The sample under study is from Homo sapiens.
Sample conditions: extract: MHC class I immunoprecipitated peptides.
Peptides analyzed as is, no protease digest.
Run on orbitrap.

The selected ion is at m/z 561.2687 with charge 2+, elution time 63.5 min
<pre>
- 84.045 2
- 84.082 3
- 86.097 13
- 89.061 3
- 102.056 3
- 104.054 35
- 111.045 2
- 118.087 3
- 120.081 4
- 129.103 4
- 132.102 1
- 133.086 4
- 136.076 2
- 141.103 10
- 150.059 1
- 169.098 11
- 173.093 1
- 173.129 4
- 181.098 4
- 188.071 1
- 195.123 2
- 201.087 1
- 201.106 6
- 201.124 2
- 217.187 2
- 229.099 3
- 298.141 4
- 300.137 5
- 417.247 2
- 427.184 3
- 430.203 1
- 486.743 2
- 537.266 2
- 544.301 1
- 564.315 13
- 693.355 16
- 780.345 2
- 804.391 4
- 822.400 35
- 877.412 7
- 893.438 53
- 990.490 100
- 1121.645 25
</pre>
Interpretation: MPAEEFREL
Estimated confidence: 99%
Also possible: n/a
Mods: none
Calculated mass: 1120.5223 Da
Organism: Homo sapiens
Stretches of unproven order: R7-E8
Peak identities: y1 132.102, y3 417.247, y4 564.315, y5 693.355, y6 822.400, y7 893.438, y8 990.490, b2 229.099, b3 300.137, y6-H2O 804.391, y8-H2O^2+ 486.743, a2 201.106, internal-PA-CO 141.103, internal-PA 169.098, internal-AE-CO 173.093, internal-AE 201.087, internal-PAE 298.141, internal-PAEE 427.184, immonium E-H2O 84.045, immonium L/I 86.097, immonium E 102.056, immonium M 104.054, immonium F 120.081